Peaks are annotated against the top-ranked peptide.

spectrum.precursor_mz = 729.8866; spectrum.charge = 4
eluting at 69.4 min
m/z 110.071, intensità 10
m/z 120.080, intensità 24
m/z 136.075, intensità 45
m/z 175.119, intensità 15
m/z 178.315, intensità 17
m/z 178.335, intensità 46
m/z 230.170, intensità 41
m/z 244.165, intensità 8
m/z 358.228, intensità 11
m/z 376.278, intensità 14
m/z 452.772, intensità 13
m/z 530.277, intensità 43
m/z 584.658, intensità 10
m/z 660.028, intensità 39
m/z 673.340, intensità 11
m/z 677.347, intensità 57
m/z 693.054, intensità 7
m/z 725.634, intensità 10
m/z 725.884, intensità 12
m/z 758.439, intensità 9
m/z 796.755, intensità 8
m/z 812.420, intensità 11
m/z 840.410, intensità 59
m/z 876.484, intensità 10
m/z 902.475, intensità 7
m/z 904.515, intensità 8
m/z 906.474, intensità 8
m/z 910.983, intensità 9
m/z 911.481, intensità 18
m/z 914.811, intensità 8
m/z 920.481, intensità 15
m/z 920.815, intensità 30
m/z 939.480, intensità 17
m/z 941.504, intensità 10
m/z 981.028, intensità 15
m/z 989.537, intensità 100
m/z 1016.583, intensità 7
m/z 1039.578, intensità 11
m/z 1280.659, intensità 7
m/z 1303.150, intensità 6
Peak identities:
175.119 y1 +R
452.772 y4²⁺ +WK(tmt)W
876.484 y9²⁺
584.658 y9³⁺
989.537 y11²⁺ +PE
660.028 y11³⁺
693.054 y12³⁺ +V
358.228 b1 +(tmt)-Q
530.277 b3 +GD
677.347 b4 +F
840.410 b5 +Y
939.480 b6 +V
914.811 b16³⁺
981.028 y11-NH3²⁺
812.420 a5
911.481 a6
725.634 prec-NH3⁴⁺
120.080 F immonium
136.075 Y immonium
230.170 intact tag
725.884 prec-NH3⁴⁺ 13C
Ranked matches:
  (tmt)-QGDFYVPEMK(tmt)ETEWK(tmt)WR 99%
Modified residues: a TMT 6/10/11-plex tag on the N-terminus, a TMT 6/10/11-plex tag on K10 and a TMT 6/10/11-plex tag on K15
Molecular formula: C127[13C]12H205N28[15N]3O35S
Error: -2.6 ppm
Bond coverage: 8 of 16
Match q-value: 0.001
Neutral mass: 2915.517 Da
Residues whose order the peaks leave open: G2-D3, P7-E8, M9-E13, W14-W16

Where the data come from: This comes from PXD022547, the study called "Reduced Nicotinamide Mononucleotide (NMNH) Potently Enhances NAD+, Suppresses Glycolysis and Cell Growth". Organism(s): Homo sapiens. Protease: trypsin. Setup: Orbitrap Fusion Lumos, HCD.